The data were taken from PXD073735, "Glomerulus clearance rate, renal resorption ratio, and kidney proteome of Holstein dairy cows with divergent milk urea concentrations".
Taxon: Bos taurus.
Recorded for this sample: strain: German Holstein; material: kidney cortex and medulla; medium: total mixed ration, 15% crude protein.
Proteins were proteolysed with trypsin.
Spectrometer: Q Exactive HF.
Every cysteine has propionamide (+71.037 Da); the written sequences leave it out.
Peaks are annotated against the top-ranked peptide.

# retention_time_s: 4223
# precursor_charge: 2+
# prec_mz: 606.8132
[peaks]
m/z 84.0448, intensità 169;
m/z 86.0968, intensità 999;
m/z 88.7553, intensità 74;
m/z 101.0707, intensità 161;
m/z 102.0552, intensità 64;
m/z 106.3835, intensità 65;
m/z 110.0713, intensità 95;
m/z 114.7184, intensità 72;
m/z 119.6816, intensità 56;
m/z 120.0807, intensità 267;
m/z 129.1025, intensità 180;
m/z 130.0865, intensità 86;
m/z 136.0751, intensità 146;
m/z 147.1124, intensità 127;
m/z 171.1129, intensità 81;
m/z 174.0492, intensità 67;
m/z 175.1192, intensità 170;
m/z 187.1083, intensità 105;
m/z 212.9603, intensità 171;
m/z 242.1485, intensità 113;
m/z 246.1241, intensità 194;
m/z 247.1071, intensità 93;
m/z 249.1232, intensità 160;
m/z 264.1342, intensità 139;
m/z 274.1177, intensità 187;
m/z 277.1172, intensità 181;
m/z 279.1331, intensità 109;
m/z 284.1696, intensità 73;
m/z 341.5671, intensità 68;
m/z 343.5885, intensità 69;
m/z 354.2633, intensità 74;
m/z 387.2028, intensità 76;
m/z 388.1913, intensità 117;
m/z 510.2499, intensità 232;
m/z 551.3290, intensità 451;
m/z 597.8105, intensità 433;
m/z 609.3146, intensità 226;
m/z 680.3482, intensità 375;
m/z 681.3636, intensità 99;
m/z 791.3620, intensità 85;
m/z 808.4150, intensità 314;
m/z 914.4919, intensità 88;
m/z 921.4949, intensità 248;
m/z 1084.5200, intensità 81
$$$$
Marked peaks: 175.1192 is y1, 510.2499 is y4, 609.3146 is y5, 680.3482 is y6, 808.4150 is y7, 921.4949 is y8, 274.1177 is b2-H2O, 387.2028 is b3-H2O, 388.1913 is b3-NH3, 101.0707 is a1, 264.1342 is a2, 597.8105 is parent-H2O++, 171.1129 is int(AV), 242.1485 is int(LQ), 84.0448 is imm(Q-NH3), 86.0968 is imm(L/I), 120.0807 is imm(F), 136.0751 is imm(Y)
Ranked matches:
1. QYLQAVGMFR, near certain
Formula: C55H85N15O14S | Error: -0.2 ppm | Bond coverage: 6 of 9 | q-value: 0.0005 | Source protein: Cytoplasmic aconitate hydratase (ACO1, Q0VCU1) | Protein's organism: Bos taurus | Measured neutral mass: 1211.612 Da | Stretches of unproven order: Q1-Y2, G7-F9